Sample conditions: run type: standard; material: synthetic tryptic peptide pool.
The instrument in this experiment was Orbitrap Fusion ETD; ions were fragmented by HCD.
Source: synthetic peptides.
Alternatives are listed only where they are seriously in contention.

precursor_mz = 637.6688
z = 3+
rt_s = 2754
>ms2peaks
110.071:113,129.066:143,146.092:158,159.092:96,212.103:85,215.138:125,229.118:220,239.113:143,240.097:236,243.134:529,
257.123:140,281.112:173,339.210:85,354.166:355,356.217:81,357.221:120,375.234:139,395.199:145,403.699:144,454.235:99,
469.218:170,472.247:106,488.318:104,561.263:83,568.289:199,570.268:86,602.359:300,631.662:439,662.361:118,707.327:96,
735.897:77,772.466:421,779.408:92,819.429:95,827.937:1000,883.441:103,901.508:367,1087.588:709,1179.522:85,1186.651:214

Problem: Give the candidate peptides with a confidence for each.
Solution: QQPSFHVWEGLNLISR
Est. probability: 99%

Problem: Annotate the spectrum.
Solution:
ion	m/z
y3	375.234
y4	488.318
y5	602.359
y7	772.466
y8	901.508
y9	1087.588
y10	1186.651
y11(2+)	662.361
y12(2+)	735.897
y13(2+)	779.408
y14(2+)	827.937
b2	257.123
b9(2+)	570.268
y3-H2O	357.221
y14-NH3(2+)	819.429
b2-H2O	239.113
b2-NH3	240.097
b6-H2O	707.327
b7-H2O(2+)	403.699
b9-H2O(2+)	561.263
b10-NH3	1179.522
precursor-H2O(3+)	631.662
internal-PSFH	469.218
internal-PSFHV	568.289
imm H	110.071
imm W	159.092